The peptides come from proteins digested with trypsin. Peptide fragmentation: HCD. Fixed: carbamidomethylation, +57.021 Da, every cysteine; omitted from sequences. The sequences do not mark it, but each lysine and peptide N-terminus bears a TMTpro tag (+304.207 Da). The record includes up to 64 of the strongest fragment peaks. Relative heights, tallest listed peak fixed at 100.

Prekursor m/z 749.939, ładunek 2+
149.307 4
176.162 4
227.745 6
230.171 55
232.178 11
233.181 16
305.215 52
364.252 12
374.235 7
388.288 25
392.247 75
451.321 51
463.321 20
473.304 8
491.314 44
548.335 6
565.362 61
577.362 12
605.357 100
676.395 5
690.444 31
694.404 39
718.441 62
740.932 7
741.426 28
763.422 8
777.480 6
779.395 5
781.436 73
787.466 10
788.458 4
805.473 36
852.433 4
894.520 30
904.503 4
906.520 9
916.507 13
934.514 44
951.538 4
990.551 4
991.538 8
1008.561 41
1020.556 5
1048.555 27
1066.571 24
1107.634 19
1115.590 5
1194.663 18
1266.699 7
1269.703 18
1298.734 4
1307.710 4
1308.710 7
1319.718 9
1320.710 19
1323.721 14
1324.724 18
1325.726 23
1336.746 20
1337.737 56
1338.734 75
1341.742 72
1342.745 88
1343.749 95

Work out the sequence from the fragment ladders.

Precursor: m/z 749.939; charge: 2+; neutral mass: 1497.863 Da.

y fragments, read from the C-terminus, starting with one water and one proton (19.018):
y1 451.321: +432.303 = K(+304.21)
y2 565.362: +114.041 = N
y3 694.404: +129.042 = E
y4 781.436: +87.032 = S
y5 894.520: +113.084 = L/I
y6 1008.561: +114.041 = N
y7 1107.634: +99.073 = V
Step from the final y ion to the whole peptide (MH+): 391.24 = S with the terminal +304.21

In the b series, reading runs from the N-terminus and begins at a proton (1.007):
b1 392.247: +391.240 = S with the terminal +304.21
b2 491.314: +99.067 = V
b3 605.357: +114.043 = N
b4 718.441: +113.084 = L/I
b5 805.473: +87.032 = S
b6 934.514: +129.041 = E
b7 1048.555: +114.041 = N
From the final b ion to the full peptide (MH+, water subtracted): 432.31 = K(+304.21)

matched_peptide = SVNLSENK; calculated_mass = 1497.865 Da. The steps do not tell L from I, so the letters chosen there are not shown by the ladders.

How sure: 0.99
Assignments: {"cleaved tag": 305.22, "a1": 364.25, "b1": 392.25, "y1": 451.32, "a2": 463.32, "b2-H2O": 473.30, "b2": 491.31, "y2-NH3": 548.34, "y2": 565.36, "a3": 577.36, "b3": 605.36, "y3-H2O": 676.40, "a4": 690.44, "y3": 694.40, "b4": 718.44, "prec-H2O++": 740.93, "prec-NH3++": 741.43, "y4-H2O": 763.42, "a5": 777.48, "y4": 781.44, "b5-H2O": 787.47, "b5": 805.47, "y5": 894.52, "a6": 906.52, "b6-H2O": 916.51, "b6": 934.51, "y6-H2O": 990.55, "y6-NH3": 991.54, "y6": 1008.56, "a7": 1020.56, "b7": 1048.56, "y7": 1107.63}